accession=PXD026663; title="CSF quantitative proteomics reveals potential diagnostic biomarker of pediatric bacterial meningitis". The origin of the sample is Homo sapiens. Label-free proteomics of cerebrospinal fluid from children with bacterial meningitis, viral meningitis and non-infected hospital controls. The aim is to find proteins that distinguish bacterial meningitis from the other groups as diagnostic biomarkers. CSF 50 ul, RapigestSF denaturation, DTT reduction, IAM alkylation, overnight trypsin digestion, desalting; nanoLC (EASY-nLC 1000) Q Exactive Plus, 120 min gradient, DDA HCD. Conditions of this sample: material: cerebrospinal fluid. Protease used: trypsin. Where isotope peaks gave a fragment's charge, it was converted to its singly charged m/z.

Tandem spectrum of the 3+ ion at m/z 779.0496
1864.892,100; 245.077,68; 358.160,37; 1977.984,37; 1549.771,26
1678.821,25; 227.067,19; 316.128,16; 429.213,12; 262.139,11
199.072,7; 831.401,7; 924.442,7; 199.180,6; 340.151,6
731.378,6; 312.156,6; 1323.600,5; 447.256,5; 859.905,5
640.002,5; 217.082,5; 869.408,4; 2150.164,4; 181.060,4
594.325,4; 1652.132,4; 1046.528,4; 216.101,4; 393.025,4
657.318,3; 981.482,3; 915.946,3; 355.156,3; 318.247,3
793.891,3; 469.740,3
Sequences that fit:
1. EDLISYSFQVARGMEFLSSR - about even, 60%
Measured neutral mass: 2334.127 Da
Fragment matches: 217.082 = a2; 227.067 = b2-H2O; 245.077 = b2; 340.151 = b3-H2O; 358.160 = b3; 924.442 = y16-NH3²⁺; 1864.892 = y16; 1977.984 = y17